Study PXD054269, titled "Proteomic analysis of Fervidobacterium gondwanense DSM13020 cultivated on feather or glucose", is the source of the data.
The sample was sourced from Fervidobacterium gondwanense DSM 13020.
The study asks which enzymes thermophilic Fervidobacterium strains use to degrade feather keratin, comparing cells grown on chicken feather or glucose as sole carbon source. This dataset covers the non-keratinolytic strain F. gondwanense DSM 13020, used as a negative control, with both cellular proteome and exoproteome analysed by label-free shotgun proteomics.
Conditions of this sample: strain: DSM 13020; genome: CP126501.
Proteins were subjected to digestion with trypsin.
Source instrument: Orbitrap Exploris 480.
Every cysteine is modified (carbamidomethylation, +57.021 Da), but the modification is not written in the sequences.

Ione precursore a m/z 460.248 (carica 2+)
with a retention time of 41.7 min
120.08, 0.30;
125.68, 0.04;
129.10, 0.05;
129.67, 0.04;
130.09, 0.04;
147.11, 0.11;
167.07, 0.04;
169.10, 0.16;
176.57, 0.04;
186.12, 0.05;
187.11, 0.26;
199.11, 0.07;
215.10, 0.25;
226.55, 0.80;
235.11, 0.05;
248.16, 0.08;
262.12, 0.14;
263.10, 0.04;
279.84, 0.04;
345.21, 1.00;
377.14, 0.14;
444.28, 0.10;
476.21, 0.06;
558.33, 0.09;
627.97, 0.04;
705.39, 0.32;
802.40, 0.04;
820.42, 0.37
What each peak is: 147.11 [y_1], 248.16 [y_2], 345.21 [y_3], 444.28 [y_4], 558.33 [y_5], 705.39 [y_6], 820.42 [y_7], 215.10 [b_2], 476.21 [b_4], 129.10 [y_1-H2O], 130.09 [y_1-NH3], 187.11 [a_2], 199.11 [int. PT], 235.11 [int. DF-CO], 262.12 [int. FN], 263.10 [int. DF], 377.14 [int. DFN], 120.08 [F immonium]
Top candidate: VDFNVPTK 99%
Mods: none
Chemical formula: C42H66N10O13
Theoretical neutral mass: 918.4811 Da
Matched intensity: 73%
Backbone bonds with an ion: 7 of 7
From protein: Phosphoglycerate kinase (pgk, A0A1M7T5Y9)
Protein's organism: Fervidobacterium gondwanense
Neutral mass: 918.481 Da